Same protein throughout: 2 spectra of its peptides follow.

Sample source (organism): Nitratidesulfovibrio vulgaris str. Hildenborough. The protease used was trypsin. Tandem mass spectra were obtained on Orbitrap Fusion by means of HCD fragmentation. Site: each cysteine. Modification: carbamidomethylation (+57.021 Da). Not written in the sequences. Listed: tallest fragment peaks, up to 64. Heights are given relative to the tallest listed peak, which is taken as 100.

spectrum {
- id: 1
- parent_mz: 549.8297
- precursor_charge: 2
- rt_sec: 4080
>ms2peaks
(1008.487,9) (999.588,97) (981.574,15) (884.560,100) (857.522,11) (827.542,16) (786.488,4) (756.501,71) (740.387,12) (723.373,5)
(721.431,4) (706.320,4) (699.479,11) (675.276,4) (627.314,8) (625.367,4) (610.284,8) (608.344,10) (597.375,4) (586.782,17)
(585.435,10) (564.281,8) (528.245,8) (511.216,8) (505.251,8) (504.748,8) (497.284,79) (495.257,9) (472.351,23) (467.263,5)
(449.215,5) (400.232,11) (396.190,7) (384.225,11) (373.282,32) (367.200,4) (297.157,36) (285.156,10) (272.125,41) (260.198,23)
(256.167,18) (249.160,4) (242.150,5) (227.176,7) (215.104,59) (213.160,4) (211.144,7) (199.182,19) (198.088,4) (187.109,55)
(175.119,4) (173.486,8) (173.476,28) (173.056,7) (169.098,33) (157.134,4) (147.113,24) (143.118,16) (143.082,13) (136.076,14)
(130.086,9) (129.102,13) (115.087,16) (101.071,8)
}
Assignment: VDGAGNLVLLK
Certainty: 99%
Also possible: none close
Annotation:
| m/z | ion |
|---|---|
| 129.102 | y1-H2O |
| 130.086 | y1-NH3 |
| 147.113 | y1 |
| 173.056 | DG internal |
| 187.109 | a2 |
| 199.182 | LL-CO internal |
| 213.160 | LV internal |
| 215.104 | b2 |
| 227.176 | LL internal |
| 260.198 | y2 |
| 272.125 | b3 |
| 285.156 | GNL internal |
| 373.282 | y3 |
| 384.225 | GNLV internal |
| 472.351 | y4 |
| 585.435 | y5 |
| 610.284 | b7-NH3 |
| 627.314 | b7 |
| 699.479 | y6 |
| 756.501 | y7 |
| 827.542 | y8 |
| 884.560 | y9 |
| 981.574 | y10-H2O |
| 999.588 | y10 |

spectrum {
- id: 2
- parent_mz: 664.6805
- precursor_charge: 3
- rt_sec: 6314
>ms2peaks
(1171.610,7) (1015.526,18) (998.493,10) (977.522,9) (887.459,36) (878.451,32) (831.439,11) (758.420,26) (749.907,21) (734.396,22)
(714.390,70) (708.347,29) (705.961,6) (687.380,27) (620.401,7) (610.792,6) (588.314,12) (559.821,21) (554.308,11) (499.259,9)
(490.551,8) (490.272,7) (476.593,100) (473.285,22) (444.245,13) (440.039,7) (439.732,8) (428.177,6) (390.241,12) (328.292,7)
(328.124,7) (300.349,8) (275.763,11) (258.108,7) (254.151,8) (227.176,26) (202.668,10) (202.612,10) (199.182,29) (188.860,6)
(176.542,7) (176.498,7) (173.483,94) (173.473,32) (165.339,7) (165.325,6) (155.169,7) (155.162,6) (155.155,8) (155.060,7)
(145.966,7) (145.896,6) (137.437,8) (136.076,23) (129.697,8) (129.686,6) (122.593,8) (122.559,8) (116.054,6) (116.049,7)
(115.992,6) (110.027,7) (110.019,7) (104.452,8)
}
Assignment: HLQSQNIGVQEAVDNALR
Certainty: 99%
Also possible: none close
Annotation:
| m/z | ion |
|---|---|
| 439.732 | b8^2+ |
| 473.285 | y4 |
| 499.259 | y9-H2O^2+ |
| 588.314 | y5 |
| 687.380 | y6 |
| 708.347 | b6 |
| 758.420 | y7 |
| 878.451 | b8 |
| 887.459 | y8 |
| 977.522 | b9 |
| 998.493 | y9-NH3 |
| 1015.526 | y9 |
| 1171.610 | y11 |

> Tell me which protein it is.
PBS lyase HEAT domain protein repeat-containing protein (DVU_2077, Q72AC0).

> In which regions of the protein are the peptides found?
HLQSQNIGVQEAVDNALR (41-58), VDGAGNLVLLK (585-595).

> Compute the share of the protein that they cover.
Covered residues: 29/642 (5%).